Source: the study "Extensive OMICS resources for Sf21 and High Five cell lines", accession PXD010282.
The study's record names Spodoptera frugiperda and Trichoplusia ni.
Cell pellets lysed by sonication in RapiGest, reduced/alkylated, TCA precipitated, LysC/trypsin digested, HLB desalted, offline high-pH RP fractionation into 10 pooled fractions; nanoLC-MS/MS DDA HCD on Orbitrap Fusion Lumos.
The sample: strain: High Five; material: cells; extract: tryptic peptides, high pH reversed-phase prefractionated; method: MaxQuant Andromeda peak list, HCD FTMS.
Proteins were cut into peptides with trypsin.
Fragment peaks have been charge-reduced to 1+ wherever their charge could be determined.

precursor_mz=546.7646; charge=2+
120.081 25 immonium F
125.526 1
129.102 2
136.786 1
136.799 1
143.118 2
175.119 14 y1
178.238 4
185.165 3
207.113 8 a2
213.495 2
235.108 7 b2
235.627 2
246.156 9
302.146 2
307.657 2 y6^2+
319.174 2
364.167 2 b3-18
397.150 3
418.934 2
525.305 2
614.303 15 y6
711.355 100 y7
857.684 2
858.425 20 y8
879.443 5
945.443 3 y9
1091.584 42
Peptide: FSFPSGHASR (confidence 99%)
Matched intensity: 69% | Backbone bonds with an ion: 5 of 9 | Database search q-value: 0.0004 | Order taken from the database: S5-S9